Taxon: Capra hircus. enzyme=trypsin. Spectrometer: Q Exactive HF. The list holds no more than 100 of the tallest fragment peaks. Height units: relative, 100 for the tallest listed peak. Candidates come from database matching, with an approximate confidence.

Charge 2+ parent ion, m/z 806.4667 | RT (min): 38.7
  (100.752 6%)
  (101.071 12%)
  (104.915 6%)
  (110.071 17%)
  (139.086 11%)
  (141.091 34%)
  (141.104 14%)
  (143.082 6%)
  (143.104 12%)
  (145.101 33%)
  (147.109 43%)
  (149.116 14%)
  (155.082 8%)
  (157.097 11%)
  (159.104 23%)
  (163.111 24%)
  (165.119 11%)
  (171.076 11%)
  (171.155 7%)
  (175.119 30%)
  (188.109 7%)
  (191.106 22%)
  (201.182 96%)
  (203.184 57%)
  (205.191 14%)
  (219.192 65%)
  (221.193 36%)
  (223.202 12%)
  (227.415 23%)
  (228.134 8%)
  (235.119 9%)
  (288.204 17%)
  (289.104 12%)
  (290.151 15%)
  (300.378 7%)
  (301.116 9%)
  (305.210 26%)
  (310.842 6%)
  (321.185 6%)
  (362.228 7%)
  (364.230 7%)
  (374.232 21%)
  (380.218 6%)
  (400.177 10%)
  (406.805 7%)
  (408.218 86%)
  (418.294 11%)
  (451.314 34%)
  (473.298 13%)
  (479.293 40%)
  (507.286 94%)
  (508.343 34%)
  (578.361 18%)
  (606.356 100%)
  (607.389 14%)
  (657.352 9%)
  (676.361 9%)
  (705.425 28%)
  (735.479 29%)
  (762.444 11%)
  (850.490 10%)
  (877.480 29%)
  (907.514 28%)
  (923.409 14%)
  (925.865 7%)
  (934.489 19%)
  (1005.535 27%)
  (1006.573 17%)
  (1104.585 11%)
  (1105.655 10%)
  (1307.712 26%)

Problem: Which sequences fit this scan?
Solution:
#1 [iTRAQ8plex]-CVVVGDGAVGK[iTRAQ8plex]: 0.99

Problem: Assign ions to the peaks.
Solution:
mz,ion
606.356,b3
507.286,b2
408.218,b1
479.293,a2
508.343,y2
451.314,y1
877.480,b6
735.479,y5
705.425,b4
907.514,y7
1005.535,b8
305.210,intact tag
934.489,b7
578.361,a3
1006.573,y8
1104.585,b9
762.444,b5
850.490,y6
1105.655,y9
301.116,internal-GDGA
228.134,internal-GAV

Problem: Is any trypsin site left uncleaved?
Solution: Missed sites: 0.

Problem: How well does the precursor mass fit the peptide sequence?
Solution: theoretical_mz=806.4710; error=-5.4 ppm.

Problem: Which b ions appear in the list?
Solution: b1, b2, b3, b4, b5, b6, b7, b8 and b9.